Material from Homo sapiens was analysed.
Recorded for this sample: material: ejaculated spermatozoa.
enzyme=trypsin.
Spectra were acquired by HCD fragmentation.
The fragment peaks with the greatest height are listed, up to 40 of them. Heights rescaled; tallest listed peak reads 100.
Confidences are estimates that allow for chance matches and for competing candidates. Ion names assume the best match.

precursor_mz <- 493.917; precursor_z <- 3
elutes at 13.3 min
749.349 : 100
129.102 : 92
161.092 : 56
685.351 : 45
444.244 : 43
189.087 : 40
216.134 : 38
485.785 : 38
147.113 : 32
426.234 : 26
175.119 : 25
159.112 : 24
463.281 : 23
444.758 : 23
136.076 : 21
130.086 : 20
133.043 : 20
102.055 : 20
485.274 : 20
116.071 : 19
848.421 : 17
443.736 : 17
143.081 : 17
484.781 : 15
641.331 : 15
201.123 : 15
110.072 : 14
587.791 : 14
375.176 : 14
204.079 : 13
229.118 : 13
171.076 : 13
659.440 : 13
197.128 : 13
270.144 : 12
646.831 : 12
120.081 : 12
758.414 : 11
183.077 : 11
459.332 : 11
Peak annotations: 147.113: y1+, 749.349: y6+, 375.176: y6++, 848.421: y7+, 189.087: b2+, 129.102: y1-H2O+, 130.086: y1-NH3+, 685.351: y6-CH4SO+, 587.791: y10-H2O++, 171.076: b2-H2O+, 270.144: b3-H2O+, 161.092: a2+, 426.234: internal VPTQ, 444.244: internal VESK, 102.055: Imm-E
Candidates, best first:
1. TSVESKVPTQM[+15.9949]EK [probable, 90%]
PTMs: oxidation on M11 | Theoretical neutral mass: 1478.7287 Da | Bond coverage: 4 of 12 | Protein match: Calcium-binding tyrosine phosphorylation-regulated protein (CABYR, O75952) | Neutral mass: 1478.729 Da